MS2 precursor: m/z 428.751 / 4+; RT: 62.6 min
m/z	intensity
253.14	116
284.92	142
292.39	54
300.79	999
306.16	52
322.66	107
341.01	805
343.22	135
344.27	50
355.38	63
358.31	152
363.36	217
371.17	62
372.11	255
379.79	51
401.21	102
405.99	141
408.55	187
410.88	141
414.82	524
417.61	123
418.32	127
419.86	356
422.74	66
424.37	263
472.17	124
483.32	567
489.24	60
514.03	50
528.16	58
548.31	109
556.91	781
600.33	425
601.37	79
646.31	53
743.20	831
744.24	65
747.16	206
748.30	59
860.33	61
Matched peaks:
- y(7)+++, 284.92
- y(5)++ or b(3)++, 300.79
- y(8)+++, 322.66
- b(1), 343.22
- y(6)++, 358.31
- prec-H2O++++, 424.37
- b(2), 472.17
- y(8)++, 483.32
- y(9)++ or b(7)++, 556.91
- y(5) or b(3), 600.33
- b(5), 860.33
Candidates: {"(tmt)-IEQFIHDVGLRR": "99%"}
PTMs: a TMT 6/10/11-plex tag on the N-terminus; Chemical formula: C74[13C]4H127N22[15N]O20; Share of listed intensity explained: 43%; Bonds covered: 5 of 11; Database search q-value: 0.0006; Protein match: Membrane-associated phosphatidylinositol transfer protein 1 (Pitpnm1, O35954); Location: 206-217; Organism: Mus musculus; Measured neutral mass: 1710.975 Da

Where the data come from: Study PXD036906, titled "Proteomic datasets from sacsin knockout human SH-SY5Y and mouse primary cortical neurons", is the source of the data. The sample was taken from Mus musculus. Protein digestion was performed with trypsin. The fragmentation method was CID. Fragments were measured at unit resolution, so match them within 0.5 m/z.